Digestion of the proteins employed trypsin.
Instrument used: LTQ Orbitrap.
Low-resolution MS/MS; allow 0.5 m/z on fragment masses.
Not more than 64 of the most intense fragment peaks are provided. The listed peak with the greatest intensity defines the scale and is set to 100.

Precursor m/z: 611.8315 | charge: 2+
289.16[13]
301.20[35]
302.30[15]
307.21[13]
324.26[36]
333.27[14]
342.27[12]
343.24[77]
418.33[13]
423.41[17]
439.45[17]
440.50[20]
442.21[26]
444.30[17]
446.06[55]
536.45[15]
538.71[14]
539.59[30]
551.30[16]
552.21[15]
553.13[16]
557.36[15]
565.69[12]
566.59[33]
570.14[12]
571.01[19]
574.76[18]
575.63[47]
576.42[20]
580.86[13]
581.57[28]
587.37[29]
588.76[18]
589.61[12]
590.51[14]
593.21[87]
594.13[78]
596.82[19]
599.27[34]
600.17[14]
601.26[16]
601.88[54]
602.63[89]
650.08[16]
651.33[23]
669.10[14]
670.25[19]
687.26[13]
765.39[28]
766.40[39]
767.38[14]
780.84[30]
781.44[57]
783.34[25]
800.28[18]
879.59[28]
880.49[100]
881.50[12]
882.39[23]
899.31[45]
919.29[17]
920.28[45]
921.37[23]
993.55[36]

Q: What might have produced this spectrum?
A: NDIVNMLVGNK[Label:13C(6)]
Assignment confidence: 0.99
Runners-up: none in contention

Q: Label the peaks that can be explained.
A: y3-NH3 (307.21), y3 (324.26), b3 (343.24), b4 (442.21), y5 (536.45), precursor-H2O^2 (602.63), b6-NH3 (670.25), b6 (687.26), y7 (781.44), b7-NH3 (783.34), y8 (880.49), y8 isotope (881.50), b8-NH3 (882.39), b8 (899.31), y9 (993.55)

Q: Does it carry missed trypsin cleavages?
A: None were missed.

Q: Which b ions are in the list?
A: b3, b4, b6 and b8.

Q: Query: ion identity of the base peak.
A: The signal at m/z 880.49 is annotated y8: the last 8 residues (VNMLVGNK), charge 1+.

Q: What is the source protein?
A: Ras-related protein Rab-18 (Rab18, P35293), residues 113 to 123.